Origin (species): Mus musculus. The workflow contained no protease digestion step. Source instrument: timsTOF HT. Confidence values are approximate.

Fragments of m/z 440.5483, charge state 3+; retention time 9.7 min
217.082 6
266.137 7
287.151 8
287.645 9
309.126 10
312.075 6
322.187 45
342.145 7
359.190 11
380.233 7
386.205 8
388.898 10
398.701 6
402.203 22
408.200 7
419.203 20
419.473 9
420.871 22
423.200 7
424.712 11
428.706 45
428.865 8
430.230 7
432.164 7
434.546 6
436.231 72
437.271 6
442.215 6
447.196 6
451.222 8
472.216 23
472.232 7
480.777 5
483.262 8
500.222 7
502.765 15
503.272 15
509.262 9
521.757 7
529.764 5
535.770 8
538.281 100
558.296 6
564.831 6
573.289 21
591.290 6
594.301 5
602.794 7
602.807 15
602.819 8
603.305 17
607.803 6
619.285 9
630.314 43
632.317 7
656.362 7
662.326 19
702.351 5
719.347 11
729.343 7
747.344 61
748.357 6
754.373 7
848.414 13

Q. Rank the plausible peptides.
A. DEARFAGHNFR, near certain

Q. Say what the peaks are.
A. y9++ 538.28, y3 436.23, b7 747.34, y2 322.19, y5 630.31, b4 472.22, y10+++ 402.20, y4 573.29, y3-NH3 419.20, y10++ 13C 603.31, y8++ 502.77, y10++ 602.81, y7 848.41, y7++ 424.71, a7 719.35, y9+++ 359.19, b5 619.29, y4++ 287.15, b7-H2O 729.34, a5 591.29, a2 217.08, precursor-H2O+++ 434.55, y9-NH3++ 529.76